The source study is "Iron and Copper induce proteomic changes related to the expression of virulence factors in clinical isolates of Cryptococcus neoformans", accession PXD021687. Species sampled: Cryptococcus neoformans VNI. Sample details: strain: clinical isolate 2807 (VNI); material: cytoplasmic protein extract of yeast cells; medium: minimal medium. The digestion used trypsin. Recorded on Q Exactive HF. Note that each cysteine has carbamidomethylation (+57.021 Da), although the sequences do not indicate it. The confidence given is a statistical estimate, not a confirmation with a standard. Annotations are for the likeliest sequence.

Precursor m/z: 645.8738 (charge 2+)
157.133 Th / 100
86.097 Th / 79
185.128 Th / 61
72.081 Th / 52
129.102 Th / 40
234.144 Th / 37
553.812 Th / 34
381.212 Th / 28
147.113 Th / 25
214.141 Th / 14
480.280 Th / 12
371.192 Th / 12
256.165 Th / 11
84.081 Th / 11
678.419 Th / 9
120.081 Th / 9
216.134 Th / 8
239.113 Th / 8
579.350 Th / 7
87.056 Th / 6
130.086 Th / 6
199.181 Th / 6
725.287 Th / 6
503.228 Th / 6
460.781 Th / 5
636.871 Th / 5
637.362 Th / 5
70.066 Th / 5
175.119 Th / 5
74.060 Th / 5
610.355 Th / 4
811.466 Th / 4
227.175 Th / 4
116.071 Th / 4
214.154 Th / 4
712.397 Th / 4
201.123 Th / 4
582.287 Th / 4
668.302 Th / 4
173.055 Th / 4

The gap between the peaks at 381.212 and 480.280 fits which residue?
The gap amounts to 99.068; the matching residue is valine (V) at residue mass 99.068.

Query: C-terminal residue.
K (lysine).

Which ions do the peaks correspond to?
y1 +K 147.113, y2 +S 234.144, y3 +F 381.212, y4 +V 480.280, y5 +V 579.350, y6 +V 678.419, y8^2+ +NK 460.781, y10^2+ +AD 553.812, y11^2+ +I 610.355, b2 +AI 185.128, b3 +A 256.165, b4 +D 371.192, b7 +NKV 712.397, b8 +V 811.466, y1-H2O 129.102, y1-NH3 130.086, y2-H2O 216.134, a2 157.133, prec-H2O^2+ 636.871, prec-NH3^2+ 637.362, imm. V 72.081, imm. K-NH3 84.081, imm. L/I 86.097, imm. N 87.056, imm. F 120.081

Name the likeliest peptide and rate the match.
AIADNKVVVFSK
Probability correct: 99%
Could also be: none

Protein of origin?
Glutaredoxin (CNAG_01005, J9VKY5), residues 54 to 65.